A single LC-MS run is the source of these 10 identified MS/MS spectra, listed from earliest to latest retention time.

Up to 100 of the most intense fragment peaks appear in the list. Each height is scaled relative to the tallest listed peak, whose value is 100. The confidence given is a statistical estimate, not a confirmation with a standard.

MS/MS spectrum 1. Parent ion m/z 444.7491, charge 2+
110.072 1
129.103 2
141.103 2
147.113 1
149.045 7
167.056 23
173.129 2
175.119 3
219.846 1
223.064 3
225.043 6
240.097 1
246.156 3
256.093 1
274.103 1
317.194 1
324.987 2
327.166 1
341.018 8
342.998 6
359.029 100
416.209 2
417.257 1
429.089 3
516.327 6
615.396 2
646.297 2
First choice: GDTVVK[+114.0429]R (prob. 90%)
Mass error: +1.3 ppm
Bonds covered: 4 of 6
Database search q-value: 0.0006
From protein: Isoform 3 of Metal transporter CNNM3 (CNNM3, Q8NE01-3)
Fragment matches:
175.119	y1
417.257	y2
516.327	y3
615.396	y4
274.103	b3
256.093	b3-18

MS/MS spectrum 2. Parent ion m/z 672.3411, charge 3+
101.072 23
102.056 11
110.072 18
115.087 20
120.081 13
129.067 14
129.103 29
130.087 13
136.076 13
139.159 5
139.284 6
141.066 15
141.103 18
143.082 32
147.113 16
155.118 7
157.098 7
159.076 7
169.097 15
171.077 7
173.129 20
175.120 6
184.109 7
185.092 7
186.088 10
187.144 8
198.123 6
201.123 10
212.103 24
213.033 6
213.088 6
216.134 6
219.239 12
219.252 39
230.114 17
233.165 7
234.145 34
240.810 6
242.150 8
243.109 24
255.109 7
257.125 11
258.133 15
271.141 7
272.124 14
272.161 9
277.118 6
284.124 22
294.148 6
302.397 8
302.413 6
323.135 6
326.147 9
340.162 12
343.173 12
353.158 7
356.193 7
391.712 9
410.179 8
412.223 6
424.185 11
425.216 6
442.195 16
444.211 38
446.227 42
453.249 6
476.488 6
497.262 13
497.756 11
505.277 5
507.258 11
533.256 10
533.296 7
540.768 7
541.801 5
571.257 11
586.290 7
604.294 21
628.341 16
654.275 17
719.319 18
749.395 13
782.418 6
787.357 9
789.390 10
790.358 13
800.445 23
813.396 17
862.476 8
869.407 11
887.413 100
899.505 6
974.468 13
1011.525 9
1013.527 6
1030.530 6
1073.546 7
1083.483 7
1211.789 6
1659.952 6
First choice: AGTSK[+114.0429]LQQTVPADASPDSK (prob. 99%)
Mass error: +2.4 ppm
Bonds covered: 10 of 18
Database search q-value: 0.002
From protein: E3 ubiquitin-protein ligase Topors (TOPORS, Q9NS56)
Fragment matches:
147.113	y1
234.145	y2
446.227	y4
533.256	y5
604.294	y6
719.319	y7
790.358	y8
887.413	y9
444.211	y9^2+
129.067	b2
230.114	b3
129.103	y1-18
130.087	y1-17
216.134	y2-18
586.290	y6-18
869.407	y9-18
212.103	b3-18
271.141	b5-18^2+
782.418	b7-18
391.712	b7-18^2+
1011.525	b9-18
101.072	a2
284.124	int. PAD
442.195	int. PADAS

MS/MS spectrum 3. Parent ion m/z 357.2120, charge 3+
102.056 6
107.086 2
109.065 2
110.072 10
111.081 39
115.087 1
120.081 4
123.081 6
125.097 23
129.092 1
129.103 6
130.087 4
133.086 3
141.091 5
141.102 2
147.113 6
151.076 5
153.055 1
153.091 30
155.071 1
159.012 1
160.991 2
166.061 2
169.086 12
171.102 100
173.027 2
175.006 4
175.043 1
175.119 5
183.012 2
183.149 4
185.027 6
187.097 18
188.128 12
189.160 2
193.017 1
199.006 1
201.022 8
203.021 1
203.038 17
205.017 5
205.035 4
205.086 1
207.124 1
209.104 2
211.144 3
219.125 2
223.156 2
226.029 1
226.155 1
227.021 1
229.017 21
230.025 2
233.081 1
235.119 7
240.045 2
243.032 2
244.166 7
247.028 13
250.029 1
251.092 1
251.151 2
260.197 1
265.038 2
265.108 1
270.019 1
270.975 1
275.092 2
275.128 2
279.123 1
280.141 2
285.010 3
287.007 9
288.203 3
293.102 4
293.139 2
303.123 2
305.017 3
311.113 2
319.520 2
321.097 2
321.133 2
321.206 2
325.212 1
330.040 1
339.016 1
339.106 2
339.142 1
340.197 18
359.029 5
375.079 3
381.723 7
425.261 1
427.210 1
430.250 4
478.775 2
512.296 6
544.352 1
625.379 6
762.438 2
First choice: LPPHISLHR (prob. 90%)
Mass error: -4.7 ppm
Bonds covered: 7 of 8
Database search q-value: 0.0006
From protein: Pleckstrin-2 (PLEK2, Q9NYT0)
Fragment matches:
175.119	y1
425.261	y3
512.296	y4
625.379	y5
762.438	y6
381.723	y6^2+
430.250	y7^2+
478.775	y8^2+
319.520	y8^3+
211.144	b2
183.149	a2
110.072	immonium H

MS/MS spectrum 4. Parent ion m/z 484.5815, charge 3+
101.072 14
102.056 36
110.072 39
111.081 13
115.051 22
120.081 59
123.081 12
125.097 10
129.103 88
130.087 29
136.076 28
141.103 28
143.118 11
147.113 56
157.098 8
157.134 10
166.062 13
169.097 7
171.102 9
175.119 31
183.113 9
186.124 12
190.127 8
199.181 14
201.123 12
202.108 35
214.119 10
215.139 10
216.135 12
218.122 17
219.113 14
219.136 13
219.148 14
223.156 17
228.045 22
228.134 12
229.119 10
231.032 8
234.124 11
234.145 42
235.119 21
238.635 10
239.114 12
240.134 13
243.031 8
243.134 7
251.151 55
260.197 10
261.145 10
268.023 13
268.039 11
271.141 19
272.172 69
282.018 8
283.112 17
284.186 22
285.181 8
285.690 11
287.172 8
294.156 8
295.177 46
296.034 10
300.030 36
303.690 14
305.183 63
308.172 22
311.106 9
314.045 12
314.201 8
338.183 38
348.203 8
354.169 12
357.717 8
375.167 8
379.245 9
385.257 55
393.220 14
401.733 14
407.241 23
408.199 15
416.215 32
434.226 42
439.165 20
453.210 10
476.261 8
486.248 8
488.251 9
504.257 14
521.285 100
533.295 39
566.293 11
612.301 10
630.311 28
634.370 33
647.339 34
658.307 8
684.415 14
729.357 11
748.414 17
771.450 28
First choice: M[+15.9949]YQLESGK[+114.0429]LPR (prob. 90%)
Mass error: -0.8 ppm
Bonds covered: 8 of 10
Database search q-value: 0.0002
From protein: TBC1 domain family member 7 (TBC1D7, Q9P0N9)
Fragment matches:
175.119	y1
272.172	y2
385.257	y3
314.201	y4^2+
684.415	y5
771.450	y6
311.106	b2
439.165	b3
375.167	b3-64
488.251	b4-64
630.311	b10-18^2+
283.112	a2
101.072	immonium Q
102.056	immonium E
136.076	immonium Y

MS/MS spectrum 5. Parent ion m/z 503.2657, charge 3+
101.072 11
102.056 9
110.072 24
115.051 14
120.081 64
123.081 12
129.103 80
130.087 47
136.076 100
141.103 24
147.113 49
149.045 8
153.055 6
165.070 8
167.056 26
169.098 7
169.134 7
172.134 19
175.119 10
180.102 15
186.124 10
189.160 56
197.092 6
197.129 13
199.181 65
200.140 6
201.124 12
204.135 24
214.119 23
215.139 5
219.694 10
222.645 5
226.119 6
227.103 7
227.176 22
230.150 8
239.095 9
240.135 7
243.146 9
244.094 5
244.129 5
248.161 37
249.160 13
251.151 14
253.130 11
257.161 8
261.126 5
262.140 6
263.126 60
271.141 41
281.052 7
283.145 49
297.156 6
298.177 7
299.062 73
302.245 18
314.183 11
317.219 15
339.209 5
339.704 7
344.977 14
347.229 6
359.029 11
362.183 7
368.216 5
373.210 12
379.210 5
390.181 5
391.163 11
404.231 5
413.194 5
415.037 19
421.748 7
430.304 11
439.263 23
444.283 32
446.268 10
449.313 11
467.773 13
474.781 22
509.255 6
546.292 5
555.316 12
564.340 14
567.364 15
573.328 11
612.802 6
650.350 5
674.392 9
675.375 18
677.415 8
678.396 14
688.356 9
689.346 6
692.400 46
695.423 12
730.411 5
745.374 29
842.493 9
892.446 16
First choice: LLM[+15.9949]K[+114.0429]FGDEPVTK (prob. 99%)
Mass error: +0.0 ppm
Bonds covered: 9 of 11
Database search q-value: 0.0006
From protein: Acetyl-coenzyme A synthetase, cytoplasmic (ACSS2, Q9NR19)
Fragment matches:
147.113	y1
248.161	y2
347.229	y3
444.283	y4
222.645	y4^2+
573.328	y5
688.356	y6
745.374	y7
892.446	y8
227.176	b2
129.103	y1-18
130.087	y1-17
230.150	y2-18
555.316	y5-18
689.346	y11-17^2+
373.210	b5-18^2+
199.181	a2
298.177	int. PVT
102.056	immonium E
120.081	immonium F
Probable second peptide in the scan: YFQHLLGK (2+, m/z 503.28): y2 204.135, y3 317.219, y4 430.304, y5 567.364, y6 695.423, y7 842.493

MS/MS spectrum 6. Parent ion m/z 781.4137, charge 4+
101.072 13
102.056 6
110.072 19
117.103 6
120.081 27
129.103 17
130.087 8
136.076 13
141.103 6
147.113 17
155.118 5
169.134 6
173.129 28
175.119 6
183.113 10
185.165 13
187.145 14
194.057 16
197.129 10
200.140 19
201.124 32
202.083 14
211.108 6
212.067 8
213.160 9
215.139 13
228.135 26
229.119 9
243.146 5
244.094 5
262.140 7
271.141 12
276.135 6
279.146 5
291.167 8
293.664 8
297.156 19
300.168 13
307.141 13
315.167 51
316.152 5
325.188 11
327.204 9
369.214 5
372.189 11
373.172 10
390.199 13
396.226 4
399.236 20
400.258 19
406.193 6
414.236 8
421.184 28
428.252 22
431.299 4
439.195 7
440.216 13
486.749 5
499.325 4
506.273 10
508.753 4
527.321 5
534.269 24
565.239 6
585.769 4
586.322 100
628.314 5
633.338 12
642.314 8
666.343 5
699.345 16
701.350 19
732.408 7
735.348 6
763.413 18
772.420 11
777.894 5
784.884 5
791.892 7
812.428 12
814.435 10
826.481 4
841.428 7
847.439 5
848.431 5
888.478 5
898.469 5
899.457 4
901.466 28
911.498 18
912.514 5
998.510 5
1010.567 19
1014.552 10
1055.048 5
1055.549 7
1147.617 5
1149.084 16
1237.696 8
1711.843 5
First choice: LSNLVGK[+114.0429]PSENHPLHNSGLLSLDPVQDK (prob. 99%)
Mass error: +3.2 ppm
Bonds covered: 15 of 27
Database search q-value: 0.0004
From protein: Mediator of RNA polymerase II transcription subunit 27 (MED27, Q6P2C8)
Fragment matches:
147.113	y1
262.140	y2
390.199	y3
586.322	y5
293.664	y5^2+
701.350	y6
814.435	y7
901.466	y8
1014.552	y9
1149.084	y21^2+
201.124	b2
315.167	b3
428.252	b4
527.321	b5
826.481	b7
1010.567	b9
998.510	b18^2+
1055.048	b19^2+
129.103	y1-18
130.087	y1-17
372.189	y3-18
373.172	y3-17
183.113	b2-18
297.156	b3-18
173.129	a2
400.258	a4
499.325	a5
169.134	int. PV-28
185.165	int. LV-28
197.129	int. PV
200.140	int. NL-28
202.083	int. SN
213.160	int. LV
228.135	int. NL
229.119	int. LD
244.094	int. EN
300.168	int. GK[+114.0429]
316.152	int. SLD
325.188	int. PVQ
327.204	int. NLV
399.236	int. VGK[+114.0429]
414.236	int. SNLV
440.216	int. DPVQ
565.239	int. PSENH
101.072	immonium Q
102.056	immonium E
110.072	immonium H
1055.549	b19^2+ 13C

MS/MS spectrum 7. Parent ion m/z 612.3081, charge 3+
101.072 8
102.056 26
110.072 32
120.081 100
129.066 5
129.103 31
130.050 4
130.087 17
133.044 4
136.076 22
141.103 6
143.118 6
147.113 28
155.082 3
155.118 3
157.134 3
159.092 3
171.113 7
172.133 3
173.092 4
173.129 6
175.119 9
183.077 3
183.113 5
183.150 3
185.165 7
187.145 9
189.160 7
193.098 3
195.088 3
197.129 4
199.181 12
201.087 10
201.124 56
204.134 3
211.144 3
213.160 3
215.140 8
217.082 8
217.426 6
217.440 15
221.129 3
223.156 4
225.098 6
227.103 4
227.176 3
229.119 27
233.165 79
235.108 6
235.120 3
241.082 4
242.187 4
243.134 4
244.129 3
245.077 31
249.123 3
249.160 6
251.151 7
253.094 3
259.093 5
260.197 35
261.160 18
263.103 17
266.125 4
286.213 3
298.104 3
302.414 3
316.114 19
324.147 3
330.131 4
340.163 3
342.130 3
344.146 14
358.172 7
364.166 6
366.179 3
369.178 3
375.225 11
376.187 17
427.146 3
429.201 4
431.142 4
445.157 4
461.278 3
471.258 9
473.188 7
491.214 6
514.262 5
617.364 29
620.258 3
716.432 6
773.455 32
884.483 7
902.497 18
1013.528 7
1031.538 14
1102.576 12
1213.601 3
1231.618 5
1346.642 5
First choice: IFDIDEAEEGVK[+114.0429]DLK (prob. 99%)
Mass error: +1.6 ppm
Bonds covered: 13 of 14
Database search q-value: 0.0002
From protein: Eukaryotic translation initiation factor 2 subunit 2 (EIF2S2, P20042)
Fragment matches:
147.113	y1
260.197	y2
375.225	y3
617.364	y4
716.432	y5
773.455	y6
902.497	y7
1031.538	y8
1102.576	y9
1231.618	y10
1346.642	y11
261.160	b2
376.187	b3
129.103	y1-18
130.087	y1-17
242.187	y2-18
884.483	y7-18
1013.528	y8-18
1213.601	y10-18
471.258	b4-18
233.165	a2
173.092	int. EA-28
183.077	int. EA-18
201.087	int. EA
201.124	int. DI-28
217.082	int. DE-28
229.119	int. DI
235.108	int. FD-28
241.082	int. EE-18
245.077	int. DE
259.093	int. EE
263.103	int. FD
298.104	int. DEA-18
316.114	int. DEA
330.131	int. EAE
344.146	int. DID
358.172	int. K[+114.0429]D
429.201	int. IDEA
445.157	int. DEAE
473.188	int. DIDE
491.214	int. FDID
514.262	int. GVK[+114.0429]D
102.056	immonium E
120.081	immonium F

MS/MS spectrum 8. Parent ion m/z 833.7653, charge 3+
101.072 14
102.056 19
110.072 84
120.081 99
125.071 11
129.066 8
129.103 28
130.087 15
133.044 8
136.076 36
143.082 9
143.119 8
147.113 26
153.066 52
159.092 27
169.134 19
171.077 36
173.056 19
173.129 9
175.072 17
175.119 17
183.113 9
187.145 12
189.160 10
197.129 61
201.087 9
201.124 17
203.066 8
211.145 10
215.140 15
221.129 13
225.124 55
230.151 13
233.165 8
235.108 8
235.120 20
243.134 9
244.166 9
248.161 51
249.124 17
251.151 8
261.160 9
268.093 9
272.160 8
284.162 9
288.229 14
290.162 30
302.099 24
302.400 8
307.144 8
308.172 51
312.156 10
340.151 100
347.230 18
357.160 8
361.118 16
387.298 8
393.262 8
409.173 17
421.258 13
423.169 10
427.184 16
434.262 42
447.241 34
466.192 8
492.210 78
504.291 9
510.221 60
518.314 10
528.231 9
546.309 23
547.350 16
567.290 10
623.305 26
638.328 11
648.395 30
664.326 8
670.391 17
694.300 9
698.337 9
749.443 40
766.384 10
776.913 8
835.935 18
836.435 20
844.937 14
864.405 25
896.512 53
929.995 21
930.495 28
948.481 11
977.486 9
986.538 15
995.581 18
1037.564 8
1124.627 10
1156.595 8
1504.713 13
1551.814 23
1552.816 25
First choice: [-17.0265]-QLDSTIGIHPVC[+57.0215]AEVFTTLSVTK (prob. 99%)
Mass error: +0.6 ppm
Bonds covered: 18 of 22
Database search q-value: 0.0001
From protein: Thioredoxin reductase 1, cytoplasmic (TXNRD1, Q16881)
Fragment matches:
147.113	y1
248.161	y2
347.230	y3
434.262	y4
547.350	y5
648.395	y6
749.443	y7
896.512	y8
995.581	y9
1124.627	y10
1551.814	y14
844.937	y15^2+
929.995	y17^2+
986.538	y18^2+
225.124	b2
340.151	b3
427.184	b4
528.231	b5
698.337	b7
948.481	b9
1504.713	b14
129.103	y1-18
130.087	y1-17
230.151	y2-18
835.935	y15-18^2+
409.173	b4-18
510.221	b5-18
623.305	b6-18
197.129	a2
312.156	a3
173.129	int. LS-28
175.072	int. DS-28
183.113	int. LS-18
187.145	int. TI-28
201.087	int. AE
201.124	int. LS
203.066	int. DS
215.140	int. TI
221.129	int. FT-28
235.120	int. HP
249.124	int. FT
251.151	int. IH
272.160	int. TIG
308.172	int. GIH
357.160	int. PVC[+57.0215]
361.118	int. C[+57.0215]AE
421.258	int. IGIH
101.072	immonium Q
102.056	immonium E
110.072	immonium H
120.081	immonium F
133.044	immonium C(cam)
836.435	y15-18^2+ 13C
930.495	y17^2+ 13C
1552.816	y14 13C

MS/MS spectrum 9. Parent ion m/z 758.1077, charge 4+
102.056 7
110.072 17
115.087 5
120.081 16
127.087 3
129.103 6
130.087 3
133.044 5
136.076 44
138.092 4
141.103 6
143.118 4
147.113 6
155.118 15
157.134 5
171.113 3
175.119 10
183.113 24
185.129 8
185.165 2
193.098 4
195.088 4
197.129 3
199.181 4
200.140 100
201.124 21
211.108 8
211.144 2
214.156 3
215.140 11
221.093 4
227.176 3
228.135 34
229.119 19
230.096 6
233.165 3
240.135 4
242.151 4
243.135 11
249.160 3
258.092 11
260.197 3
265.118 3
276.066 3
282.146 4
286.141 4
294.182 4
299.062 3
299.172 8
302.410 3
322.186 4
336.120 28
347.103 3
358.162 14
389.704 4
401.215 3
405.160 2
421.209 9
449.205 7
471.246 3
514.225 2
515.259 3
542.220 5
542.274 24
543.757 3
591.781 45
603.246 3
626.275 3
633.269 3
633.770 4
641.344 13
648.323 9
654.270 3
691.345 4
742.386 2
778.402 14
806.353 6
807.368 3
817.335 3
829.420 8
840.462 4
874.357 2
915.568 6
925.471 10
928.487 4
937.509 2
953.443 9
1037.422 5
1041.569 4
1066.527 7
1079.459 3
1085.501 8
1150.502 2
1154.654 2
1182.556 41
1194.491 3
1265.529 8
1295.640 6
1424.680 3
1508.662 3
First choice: NLADC[+57.0215]LGHYGYIDLELPC[+57.0215]FHVGYFR (prob. 99%)
Mass error: +0.6 ppm
Bonds covered: 12 of 24
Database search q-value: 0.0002
From protein: DNA-directed RNA polymerase III subunit RPC1 (POLR3A, O14802)
Fragment matches:
175.119	y1
322.186	y2
542.274	y4
641.344	y5
778.402	y6
389.704	y6^2+
925.471	y7
1085.501	y8
1182.556	y9
591.781	y9^2+
1295.640	y10
648.323	y10^2+
1424.680	y11
228.135	b2
299.172	b3
211.108	b2-17
282.146	b3-17
514.225	b9-17^2+
200.140	a2
143.118	int. LG-28
157.134	int. LA-28
171.113	int. LG
185.129	int. LA
193.098	int. YG-28
195.088	int. GH
201.124	int. ID-28
211.144	int. LP
215.140	int. LE-28
221.093	int. YG
229.119	int. ID
230.096	int. PC[+57.0215]-28
243.135	int. LE
258.092	int. PC[+57.0215]
276.066	int. DC[+57.0215]
347.103	int. ADC[+57.0215]
358.162	int. DLE
405.160	int. PC[+57.0215]F
449.205	int. GYID
471.246	int. IDLE
542.220	int. PC[+57.0215]FH
102.056	immonium E
110.072	immonium H
120.081	immonium F
133.044	immonium C(cam)
136.076	immonium Y

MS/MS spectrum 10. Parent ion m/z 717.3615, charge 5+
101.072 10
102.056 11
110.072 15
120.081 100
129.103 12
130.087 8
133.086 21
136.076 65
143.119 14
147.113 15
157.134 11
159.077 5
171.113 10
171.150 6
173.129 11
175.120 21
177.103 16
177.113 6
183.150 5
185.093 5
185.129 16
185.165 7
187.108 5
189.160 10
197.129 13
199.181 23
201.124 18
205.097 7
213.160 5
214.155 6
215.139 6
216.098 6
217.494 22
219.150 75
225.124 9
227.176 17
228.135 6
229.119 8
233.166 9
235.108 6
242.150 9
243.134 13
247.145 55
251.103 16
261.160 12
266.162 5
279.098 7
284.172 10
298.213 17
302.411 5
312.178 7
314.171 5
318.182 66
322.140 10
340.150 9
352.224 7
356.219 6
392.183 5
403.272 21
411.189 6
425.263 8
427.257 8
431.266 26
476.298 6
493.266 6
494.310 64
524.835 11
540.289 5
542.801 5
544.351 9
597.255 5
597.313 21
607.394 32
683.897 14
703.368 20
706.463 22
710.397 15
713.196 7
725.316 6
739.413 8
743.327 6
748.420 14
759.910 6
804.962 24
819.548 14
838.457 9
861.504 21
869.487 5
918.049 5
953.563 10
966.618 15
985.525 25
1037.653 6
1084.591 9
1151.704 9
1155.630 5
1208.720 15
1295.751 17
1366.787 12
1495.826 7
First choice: QLDAGEEATTTK[+114.0429]SQVLDYLSYAVFQLGDLHR (prob. 90%)
Mass error: +2.0 ppm
Bonds covered: 14 of 30
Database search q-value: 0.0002
From protein: Prolyl 4-hydroxylase subunit alpha-2 (P4HA2, O15460)
Fragment matches:
175.120	y1
312.178	y2
425.263	y3
540.289	y4
597.313	y5
710.397	y6
838.457	y7
985.525	y8
493.266	y8^2+
1084.591	y9
542.801	y9^2+
1155.630	y10
703.368	y12^2+
759.910	y13^2+
242.150	b2
743.327	b7
225.124	b2-17
340.150	b3-17
411.189	b4-17
597.255	b6-17
725.316	b7-18
101.072	a1
214.155	a2
322.140	int. SYA
392.183	int. LDY
102.056	immonium E
110.072	immonium H
120.081	immonium F
136.076	immonium Y
Probable second peptide in the scan: FVAIIIEASGGGAFLVLPLHK (3+, m/z 718.09): y1 147.113, b2 247.145, y2 284.172, b3 318.182, b4 431.266, y4 494.310, b5 544.351, y5 607.394, y6 706.463, y7 819.548, y8 966.618, y9 1037.653, y11 1151.704, y12 1208.720, y13 1295.751, y14 1366.787, y15 1495.826

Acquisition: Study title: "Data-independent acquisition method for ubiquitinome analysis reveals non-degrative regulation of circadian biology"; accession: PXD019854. Derived from Homo sapiens. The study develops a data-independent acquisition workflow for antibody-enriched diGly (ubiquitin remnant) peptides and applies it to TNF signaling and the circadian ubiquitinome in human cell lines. Conditions of this sample: strain: U2OS; material: cells; treatment: MG132 (proteasome inhibitor); dose: 10 µM; time: 4 h; medium: DMEM with 10% fetal bovine serum; extract: diGly (K-ε-GG) antibody enrichment; fraction: pool P1. Enzyme used for proteolysis: trypsin. Note that the data were acquired on Q Exactive with HCD fragmentation.